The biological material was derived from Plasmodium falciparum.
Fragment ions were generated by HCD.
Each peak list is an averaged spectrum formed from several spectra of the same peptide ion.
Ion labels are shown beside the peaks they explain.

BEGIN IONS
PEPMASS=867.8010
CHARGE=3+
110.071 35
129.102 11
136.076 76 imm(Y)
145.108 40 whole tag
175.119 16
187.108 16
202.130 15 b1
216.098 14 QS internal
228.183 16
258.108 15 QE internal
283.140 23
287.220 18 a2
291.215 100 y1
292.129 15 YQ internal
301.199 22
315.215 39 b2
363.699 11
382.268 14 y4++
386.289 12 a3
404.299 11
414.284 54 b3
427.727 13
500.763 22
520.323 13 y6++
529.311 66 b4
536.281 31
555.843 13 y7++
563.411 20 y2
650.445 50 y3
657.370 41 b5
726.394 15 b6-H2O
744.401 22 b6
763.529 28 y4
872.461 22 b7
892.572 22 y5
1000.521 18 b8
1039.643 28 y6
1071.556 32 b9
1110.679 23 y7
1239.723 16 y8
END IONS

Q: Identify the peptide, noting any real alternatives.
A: [+144.1021]-GIVDQSQQAYQEAFEISK[+144.1021]K[+144.1021]
Match probability: 0.99
Also possible: none found

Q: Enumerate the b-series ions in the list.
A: b1, b2, b3, b4, b5, b6, b7, b8 and b9.

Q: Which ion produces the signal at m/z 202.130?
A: The peak at m/z 202.130 comes from b1, that is, the first residue (G), charge 1+.

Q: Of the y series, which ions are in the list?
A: y1, y2, y3, y4, y5, y6, y7 and y8.